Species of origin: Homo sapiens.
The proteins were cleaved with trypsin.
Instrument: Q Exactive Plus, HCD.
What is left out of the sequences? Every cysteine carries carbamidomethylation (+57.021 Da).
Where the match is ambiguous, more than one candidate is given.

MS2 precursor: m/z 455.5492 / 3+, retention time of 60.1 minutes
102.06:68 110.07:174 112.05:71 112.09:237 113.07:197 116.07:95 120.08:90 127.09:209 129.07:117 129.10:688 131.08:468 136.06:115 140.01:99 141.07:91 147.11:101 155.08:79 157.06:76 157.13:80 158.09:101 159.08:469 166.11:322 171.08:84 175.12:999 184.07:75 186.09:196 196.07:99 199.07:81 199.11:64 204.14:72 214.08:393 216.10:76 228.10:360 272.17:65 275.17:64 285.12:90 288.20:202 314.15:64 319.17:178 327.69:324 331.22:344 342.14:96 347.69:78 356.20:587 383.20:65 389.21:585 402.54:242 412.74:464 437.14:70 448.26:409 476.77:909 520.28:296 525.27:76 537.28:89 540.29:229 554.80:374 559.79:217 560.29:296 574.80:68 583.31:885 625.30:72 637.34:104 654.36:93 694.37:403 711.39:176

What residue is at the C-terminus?
Arginine (R).

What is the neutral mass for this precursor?
1363.626 Da, calculated as (m/z − 1.00728) × 3.

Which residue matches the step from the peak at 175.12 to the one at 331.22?
gap=156.10; residue=arginine (R); residue mass=156.10

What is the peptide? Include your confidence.
TGS(ph)SGALGPPERR (confidence 95%)

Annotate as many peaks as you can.
102.06 = immonium E; 112.09 = immonium R-NH3; 127.09 = int(GP-CO); 129.07 = int(GA); 131.08 = a2; 141.07 = b2-H2O; 155.08 = int(GP); 158.09 = y1-NH3; 159.08 = b2; 166.11 = y2²⁺; 175.12 = y1; 216.10 = int(SGA); 228.10 = b3-H3PO4; 319.17 = y5-NH3²⁺; 327.69 = y5²⁺; 331.22 = y2; 347.69 = y6-NH3²⁺; 356.20 = y6²⁺; 383.20 = int(PER); 412.74 = y7²⁺; 448.26 = y8²⁺; 476.77 = y9²⁺; 520.28 = y10²⁺; 540.29 = y4-NH3; 554.80 = y11-H3PO4²⁺; 583.31 = y12-H3PO4²⁺; 637.34 = y5-NH3; 654.36 = y5; 694.37 = y6-NH3; 711.39 = y6

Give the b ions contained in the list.
b2.